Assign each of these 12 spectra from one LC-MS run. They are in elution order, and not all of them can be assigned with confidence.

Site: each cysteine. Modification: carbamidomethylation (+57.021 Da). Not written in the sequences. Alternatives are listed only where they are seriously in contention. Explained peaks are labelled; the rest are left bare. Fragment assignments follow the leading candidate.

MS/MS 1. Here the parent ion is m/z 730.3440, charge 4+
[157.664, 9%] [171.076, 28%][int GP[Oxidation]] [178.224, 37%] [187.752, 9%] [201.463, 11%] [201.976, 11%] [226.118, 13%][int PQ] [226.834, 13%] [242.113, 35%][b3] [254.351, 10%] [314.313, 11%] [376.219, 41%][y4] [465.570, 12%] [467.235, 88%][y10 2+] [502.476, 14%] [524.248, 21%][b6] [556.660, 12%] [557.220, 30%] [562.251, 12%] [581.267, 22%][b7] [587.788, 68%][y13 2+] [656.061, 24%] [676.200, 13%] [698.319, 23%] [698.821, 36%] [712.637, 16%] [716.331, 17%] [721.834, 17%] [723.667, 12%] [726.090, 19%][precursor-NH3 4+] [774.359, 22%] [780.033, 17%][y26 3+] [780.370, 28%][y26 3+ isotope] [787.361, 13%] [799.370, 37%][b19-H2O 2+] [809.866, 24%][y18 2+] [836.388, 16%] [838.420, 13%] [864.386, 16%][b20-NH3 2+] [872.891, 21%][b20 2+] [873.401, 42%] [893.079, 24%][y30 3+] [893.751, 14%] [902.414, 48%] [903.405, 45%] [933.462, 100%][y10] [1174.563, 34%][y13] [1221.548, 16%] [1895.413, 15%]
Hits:
- GPSGPQGP[Oxidation]GGPP[Oxidation]GPKGNSGEP[Oxidation]GAP[Oxidation]GSKGDTGAK, 0.25
- something else, 0.75

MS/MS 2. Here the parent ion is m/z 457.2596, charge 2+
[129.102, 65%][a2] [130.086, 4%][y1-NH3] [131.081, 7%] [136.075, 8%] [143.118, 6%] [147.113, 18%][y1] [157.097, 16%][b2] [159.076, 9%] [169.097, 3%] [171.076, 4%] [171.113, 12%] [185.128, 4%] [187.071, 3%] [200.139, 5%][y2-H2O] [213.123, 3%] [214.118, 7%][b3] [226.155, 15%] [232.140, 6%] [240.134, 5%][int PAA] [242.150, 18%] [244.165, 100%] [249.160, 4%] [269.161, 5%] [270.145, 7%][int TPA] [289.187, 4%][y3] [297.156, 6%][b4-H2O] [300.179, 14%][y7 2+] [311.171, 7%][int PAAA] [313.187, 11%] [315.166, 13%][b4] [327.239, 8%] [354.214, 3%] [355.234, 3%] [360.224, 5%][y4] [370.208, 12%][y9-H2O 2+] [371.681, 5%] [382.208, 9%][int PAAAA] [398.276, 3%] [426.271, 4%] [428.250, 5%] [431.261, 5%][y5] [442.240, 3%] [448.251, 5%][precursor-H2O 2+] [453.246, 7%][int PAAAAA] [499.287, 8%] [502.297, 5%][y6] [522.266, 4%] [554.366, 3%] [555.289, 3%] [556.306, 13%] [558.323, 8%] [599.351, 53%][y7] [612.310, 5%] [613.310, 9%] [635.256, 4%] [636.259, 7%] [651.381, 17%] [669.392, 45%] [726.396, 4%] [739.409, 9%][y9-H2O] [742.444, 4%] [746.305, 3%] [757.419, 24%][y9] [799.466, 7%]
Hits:
- GVGTPAAAAAK, 0.99
Protein match: Elastin (ELN, P15502) | Species: Homo sapiens | Residues the ladder does not order: G1-V2

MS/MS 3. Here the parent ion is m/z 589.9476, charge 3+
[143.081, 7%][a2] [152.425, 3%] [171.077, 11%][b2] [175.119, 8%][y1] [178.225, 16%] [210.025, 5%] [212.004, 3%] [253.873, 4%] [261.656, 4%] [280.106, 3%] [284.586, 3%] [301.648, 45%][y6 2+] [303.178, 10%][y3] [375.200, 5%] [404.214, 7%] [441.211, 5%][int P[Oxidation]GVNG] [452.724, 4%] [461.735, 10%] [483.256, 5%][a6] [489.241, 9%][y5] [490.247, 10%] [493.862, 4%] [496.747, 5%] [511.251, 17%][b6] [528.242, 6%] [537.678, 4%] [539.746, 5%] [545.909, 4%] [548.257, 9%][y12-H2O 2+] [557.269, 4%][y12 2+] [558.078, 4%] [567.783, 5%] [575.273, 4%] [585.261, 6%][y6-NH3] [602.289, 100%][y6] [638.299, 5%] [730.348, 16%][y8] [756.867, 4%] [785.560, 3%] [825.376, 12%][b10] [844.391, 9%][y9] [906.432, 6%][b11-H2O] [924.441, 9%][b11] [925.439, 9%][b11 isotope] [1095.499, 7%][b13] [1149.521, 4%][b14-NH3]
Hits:
- GP[Oxidation]P[Oxidation]GAVGSP[Oxidation]GVNGAP[Oxidation]GEAGR, 0.70
- something else, 0.30

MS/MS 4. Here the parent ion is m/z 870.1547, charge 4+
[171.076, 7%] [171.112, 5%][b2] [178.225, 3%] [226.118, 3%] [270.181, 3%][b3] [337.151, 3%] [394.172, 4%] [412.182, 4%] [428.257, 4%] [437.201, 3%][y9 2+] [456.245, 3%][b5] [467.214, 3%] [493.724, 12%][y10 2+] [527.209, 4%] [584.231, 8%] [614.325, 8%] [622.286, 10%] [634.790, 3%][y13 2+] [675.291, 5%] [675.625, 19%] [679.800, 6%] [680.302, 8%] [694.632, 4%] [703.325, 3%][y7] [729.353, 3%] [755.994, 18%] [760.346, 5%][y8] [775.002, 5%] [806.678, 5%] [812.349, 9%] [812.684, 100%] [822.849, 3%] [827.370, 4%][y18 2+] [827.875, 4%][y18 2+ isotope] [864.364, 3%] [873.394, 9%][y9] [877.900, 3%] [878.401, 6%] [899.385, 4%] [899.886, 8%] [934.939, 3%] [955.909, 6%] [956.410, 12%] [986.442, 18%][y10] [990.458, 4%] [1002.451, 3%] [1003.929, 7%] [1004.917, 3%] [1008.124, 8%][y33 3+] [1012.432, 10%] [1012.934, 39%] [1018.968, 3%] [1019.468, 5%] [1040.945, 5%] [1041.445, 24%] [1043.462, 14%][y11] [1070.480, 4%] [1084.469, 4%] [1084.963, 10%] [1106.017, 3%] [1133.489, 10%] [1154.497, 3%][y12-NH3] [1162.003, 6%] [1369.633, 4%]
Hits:
- GLVGEP[Oxidation]GPAGSKGESGNKGEP[Oxidation]GSAGPQGP[Oxidation]P[Oxidation]GPSGEEGK, 0.30
- something else, 0.70

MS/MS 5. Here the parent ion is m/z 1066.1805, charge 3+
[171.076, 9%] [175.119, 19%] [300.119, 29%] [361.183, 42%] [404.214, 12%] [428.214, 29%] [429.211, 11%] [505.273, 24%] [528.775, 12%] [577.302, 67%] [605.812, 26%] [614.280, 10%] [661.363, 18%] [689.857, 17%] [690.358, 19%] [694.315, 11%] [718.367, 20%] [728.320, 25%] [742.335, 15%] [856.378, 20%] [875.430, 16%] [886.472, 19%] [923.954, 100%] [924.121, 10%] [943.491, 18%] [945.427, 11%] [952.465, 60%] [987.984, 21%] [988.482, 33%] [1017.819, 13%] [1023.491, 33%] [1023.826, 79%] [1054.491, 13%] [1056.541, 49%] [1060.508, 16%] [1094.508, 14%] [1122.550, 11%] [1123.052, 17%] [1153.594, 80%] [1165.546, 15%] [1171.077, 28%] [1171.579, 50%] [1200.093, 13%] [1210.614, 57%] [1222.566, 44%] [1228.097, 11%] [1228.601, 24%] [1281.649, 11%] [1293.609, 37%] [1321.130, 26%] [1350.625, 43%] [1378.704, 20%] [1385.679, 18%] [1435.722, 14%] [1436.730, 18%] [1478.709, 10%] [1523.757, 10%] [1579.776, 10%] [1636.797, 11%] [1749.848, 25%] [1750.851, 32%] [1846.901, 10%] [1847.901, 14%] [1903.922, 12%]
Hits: no confident match

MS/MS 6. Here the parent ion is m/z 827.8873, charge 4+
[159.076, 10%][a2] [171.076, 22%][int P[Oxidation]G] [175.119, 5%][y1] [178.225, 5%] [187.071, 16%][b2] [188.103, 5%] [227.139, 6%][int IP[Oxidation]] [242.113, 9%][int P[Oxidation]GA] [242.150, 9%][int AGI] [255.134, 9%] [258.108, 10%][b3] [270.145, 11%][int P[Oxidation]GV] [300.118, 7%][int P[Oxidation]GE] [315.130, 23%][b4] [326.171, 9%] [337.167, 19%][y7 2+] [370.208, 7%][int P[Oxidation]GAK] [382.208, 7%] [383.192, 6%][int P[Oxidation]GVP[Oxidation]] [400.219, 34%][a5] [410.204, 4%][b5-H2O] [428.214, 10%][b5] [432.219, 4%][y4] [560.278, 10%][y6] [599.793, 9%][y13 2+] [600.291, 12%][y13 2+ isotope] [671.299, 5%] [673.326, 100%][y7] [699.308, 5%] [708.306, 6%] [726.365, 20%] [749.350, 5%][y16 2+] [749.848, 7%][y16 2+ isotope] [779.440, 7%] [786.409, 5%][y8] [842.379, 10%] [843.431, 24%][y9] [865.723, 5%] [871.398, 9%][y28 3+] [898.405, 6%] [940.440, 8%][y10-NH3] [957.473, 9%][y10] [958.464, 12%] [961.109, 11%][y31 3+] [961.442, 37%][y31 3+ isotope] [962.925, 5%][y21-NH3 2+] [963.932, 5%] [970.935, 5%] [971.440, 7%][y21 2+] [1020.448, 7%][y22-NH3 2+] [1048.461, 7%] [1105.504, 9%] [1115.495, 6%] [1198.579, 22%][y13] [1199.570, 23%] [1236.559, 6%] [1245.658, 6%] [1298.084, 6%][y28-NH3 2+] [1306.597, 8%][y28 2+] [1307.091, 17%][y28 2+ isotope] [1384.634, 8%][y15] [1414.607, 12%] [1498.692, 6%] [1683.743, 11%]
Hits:
- GEAGIP[Oxidation]GVP[Oxidation]GAKGEDGKDGSP[Oxidation]GEP[Oxidation]GANGLP[Oxidation]GAAGER, 0.35
- something else, 0.65

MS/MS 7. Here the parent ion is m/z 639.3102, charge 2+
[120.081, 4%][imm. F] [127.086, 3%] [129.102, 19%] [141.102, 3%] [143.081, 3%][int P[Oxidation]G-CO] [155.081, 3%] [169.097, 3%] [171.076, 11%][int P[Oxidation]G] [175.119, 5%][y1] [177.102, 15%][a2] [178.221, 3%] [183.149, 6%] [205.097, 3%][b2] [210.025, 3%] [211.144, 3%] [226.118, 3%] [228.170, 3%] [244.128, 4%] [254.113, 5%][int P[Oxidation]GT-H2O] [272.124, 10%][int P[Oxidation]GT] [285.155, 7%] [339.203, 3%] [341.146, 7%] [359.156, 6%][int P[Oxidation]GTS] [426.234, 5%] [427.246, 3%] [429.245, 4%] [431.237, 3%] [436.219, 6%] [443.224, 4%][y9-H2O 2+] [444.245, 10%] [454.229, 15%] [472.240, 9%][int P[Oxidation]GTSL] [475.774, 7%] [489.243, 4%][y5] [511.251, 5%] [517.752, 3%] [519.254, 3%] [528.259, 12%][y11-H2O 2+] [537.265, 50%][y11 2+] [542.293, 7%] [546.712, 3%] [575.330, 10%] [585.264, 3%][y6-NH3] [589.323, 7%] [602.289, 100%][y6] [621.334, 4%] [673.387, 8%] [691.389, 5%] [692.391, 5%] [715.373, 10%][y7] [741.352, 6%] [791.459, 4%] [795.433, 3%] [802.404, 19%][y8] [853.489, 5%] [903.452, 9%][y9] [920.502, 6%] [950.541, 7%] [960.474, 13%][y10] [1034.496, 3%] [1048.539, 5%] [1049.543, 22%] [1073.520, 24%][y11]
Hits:
- GFP[Oxidation]GTSLP[Oxidation]GP[Oxidation]SGR, 0.75
- something else, 0.25

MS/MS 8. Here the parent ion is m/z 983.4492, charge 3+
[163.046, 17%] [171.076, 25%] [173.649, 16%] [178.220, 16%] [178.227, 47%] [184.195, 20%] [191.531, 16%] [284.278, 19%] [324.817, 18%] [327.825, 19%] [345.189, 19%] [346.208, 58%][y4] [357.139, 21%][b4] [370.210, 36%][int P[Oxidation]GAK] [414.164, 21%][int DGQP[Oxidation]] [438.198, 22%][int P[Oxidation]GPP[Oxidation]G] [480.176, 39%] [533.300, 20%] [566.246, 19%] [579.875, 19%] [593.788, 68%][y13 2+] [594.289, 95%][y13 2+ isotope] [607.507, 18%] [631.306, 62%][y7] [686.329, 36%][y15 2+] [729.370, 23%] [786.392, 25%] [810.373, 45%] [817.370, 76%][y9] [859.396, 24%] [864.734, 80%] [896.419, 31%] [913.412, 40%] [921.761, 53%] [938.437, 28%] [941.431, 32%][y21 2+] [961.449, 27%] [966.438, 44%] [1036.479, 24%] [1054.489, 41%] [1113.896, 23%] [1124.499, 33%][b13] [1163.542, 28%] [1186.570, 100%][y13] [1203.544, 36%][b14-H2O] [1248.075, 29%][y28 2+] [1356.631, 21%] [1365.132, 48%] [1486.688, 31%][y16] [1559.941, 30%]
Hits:
- GEP[Oxidation]GPP[Oxidation]GPAGFAGPP[Oxidation]GADGQP[Oxidation]GAKGEP[Oxidation]GDAGAK, 0.35
- something else, 0.65

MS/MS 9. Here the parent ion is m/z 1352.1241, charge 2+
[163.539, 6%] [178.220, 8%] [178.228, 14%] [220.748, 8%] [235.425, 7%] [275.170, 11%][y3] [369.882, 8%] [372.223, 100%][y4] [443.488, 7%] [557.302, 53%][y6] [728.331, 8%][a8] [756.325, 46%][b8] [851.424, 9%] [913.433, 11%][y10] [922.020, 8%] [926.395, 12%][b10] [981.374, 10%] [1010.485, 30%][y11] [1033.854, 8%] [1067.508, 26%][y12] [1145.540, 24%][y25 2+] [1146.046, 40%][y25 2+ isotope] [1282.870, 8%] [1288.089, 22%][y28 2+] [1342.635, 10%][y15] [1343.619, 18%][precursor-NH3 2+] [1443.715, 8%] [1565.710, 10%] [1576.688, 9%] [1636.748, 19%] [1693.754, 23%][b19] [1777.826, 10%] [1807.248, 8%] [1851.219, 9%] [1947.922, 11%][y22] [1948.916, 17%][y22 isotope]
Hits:
- GAP[Oxidation]GDRGEP[Oxidation]GPP[Oxidation]GPAGFAGPP[Oxidation]GADGQPGAK, 0.35
- something else, 0.65

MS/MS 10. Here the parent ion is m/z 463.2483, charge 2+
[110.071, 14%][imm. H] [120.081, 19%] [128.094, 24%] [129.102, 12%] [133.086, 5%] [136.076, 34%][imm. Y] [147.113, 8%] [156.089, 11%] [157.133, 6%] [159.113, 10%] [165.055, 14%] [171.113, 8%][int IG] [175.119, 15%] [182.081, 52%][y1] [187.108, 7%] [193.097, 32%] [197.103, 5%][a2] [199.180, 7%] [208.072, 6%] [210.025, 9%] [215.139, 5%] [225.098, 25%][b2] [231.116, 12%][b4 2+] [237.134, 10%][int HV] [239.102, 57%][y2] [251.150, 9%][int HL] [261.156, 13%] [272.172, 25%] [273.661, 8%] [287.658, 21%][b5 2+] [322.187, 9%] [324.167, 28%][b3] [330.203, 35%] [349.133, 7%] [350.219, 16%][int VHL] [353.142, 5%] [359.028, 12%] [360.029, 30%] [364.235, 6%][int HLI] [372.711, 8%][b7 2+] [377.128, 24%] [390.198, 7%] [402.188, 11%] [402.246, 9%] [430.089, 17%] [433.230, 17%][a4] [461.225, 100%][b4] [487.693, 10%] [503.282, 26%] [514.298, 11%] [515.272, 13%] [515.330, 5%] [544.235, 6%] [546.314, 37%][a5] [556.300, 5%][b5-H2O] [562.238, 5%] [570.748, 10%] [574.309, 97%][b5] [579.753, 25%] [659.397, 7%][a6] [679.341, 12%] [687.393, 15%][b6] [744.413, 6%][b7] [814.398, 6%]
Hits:
- SHVHLIGY, 0.98
Protein match: Hepatic triacylglycerol lipase (LIPC, P11150) | Species: Homo sapiens | Residues the ladder does not order: S1-H2

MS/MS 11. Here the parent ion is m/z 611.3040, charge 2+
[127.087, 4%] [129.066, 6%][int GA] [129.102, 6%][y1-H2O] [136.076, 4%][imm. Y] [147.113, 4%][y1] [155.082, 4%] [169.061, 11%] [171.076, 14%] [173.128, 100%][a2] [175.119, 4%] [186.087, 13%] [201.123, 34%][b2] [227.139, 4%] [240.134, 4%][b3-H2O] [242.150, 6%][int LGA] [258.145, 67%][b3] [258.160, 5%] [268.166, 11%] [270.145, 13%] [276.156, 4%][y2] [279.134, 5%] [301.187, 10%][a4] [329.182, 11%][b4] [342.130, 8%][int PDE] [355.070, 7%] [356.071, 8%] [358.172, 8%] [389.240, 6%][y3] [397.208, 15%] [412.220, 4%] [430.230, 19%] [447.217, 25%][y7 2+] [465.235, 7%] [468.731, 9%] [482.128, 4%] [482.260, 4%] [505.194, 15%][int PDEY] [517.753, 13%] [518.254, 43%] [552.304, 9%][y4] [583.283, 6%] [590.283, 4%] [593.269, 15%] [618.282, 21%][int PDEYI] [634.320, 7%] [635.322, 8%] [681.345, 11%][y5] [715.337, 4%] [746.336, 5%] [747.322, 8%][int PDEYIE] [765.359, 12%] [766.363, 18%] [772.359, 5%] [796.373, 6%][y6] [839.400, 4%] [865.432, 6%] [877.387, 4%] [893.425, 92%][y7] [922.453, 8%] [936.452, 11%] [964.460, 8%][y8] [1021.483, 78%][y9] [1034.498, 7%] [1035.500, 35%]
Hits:
- SLGAPDEYIEK, 0.99
Protein match: Phenylalanine-4-hydroxylase (PAH, P00439) | Species: Homo sapiens | Residues the ladder does not order: S1-L2

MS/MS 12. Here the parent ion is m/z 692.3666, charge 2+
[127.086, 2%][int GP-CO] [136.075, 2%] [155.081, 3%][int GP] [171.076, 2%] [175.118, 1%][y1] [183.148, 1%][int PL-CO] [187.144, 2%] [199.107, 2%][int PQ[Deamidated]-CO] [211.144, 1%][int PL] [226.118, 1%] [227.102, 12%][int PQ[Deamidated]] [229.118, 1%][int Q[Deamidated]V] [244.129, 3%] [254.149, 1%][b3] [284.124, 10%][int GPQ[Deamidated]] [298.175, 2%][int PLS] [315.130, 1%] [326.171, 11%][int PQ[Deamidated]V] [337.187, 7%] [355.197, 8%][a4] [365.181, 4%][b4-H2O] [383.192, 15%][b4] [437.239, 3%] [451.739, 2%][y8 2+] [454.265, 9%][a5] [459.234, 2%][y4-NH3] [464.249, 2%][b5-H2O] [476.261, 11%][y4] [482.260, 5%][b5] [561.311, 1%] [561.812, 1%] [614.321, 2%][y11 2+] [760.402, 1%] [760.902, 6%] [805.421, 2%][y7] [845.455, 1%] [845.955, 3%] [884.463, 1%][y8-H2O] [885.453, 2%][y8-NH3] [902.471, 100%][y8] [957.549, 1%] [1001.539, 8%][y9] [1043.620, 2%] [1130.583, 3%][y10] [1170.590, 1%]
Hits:
- VGPQ[Deamidated]VPLSEPGFR, 0.99
Protein match: Epidermal growth factor receptor kinase substrate 8-like protein 2 (EPS8L2, Q9H6S3) | Species: Homo sapiens | Residues the ladder does not order: V1-G2, L7-E9, P10-F12

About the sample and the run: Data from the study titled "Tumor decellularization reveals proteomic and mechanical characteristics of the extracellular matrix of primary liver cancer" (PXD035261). The sample was obtained from Homo sapiens. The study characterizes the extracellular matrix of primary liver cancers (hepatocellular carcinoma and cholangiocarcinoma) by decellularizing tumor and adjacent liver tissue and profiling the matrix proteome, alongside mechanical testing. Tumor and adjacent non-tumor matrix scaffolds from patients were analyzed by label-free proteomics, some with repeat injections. The enzyme used for digestion was trypsin. The instrument was Orbitrap Fusion Lumos, and the fragmentation method was HCD.